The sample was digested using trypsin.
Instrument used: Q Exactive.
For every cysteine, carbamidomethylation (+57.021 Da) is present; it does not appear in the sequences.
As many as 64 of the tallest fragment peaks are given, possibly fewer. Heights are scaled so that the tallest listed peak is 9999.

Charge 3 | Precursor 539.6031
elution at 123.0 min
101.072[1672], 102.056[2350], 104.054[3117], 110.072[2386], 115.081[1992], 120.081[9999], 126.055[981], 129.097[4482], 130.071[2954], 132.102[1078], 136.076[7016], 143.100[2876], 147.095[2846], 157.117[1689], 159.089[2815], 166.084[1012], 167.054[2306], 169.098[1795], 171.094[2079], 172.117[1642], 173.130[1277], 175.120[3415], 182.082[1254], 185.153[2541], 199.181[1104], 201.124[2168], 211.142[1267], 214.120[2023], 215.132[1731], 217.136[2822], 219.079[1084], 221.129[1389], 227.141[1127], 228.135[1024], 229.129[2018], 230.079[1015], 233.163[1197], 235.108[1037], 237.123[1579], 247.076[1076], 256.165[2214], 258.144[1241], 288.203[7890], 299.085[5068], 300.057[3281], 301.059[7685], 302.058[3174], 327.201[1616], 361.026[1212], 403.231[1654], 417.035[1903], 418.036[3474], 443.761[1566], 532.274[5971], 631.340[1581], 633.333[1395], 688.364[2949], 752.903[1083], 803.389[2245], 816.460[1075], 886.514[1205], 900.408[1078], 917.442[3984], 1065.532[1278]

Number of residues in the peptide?
Its length is 15 residues.

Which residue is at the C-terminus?
The residue is arginine (R).

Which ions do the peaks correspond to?
y1 at 175.120; y2 at 288.203; y3 at 403.231; y4 at 532.274; y5 at 631.340; y6 at 688.364; y7 at 803.389; y8 at 917.442; b3 at 256.165; y8-NH3 at 900.408; imm(E) at 102.056; imm(M) at 104.054

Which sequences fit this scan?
{"AALVDMVNDGVEDLR": 0.99}

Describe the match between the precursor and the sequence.
The theoretical m/z is 539.6031, which gives an error of -0.1 ppm.